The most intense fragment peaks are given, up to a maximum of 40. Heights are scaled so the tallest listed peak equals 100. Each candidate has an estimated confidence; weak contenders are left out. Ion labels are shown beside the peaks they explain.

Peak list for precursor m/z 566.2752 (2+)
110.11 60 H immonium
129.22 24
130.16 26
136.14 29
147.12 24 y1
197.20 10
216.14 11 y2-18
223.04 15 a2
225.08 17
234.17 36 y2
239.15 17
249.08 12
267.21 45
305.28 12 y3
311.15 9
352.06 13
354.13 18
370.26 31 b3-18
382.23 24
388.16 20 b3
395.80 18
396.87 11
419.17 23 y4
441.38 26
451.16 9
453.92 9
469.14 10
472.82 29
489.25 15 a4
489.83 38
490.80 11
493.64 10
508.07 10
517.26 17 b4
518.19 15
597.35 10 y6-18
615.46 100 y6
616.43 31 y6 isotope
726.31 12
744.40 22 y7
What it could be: {"YSHEPVNASK": "confident"}
Modifications: none
Elemental formula: C49H74N14O17
Monoisotopic mass: 1130.5356 Da
Explained intensity: 49%
Protein: Large ribosomal subunit protein uL22 (413470, A0A7M7TFH1)
Measured neutral mass: 1130.536 Da
Order not fixed by the main ion series: Y1-H3, P5-V6

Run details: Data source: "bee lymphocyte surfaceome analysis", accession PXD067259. Organism of origin: Apis mellifera. The sample: material: hemocytes; extract: cell-surface tryptic shaving peptides. Cleavage enzyme: trypsin. The spectra come from Orbitrap Exploris 240, and fragmentation was by HCD. Low-resolution MS/MS; allow 0.5 m/z on fragment masses.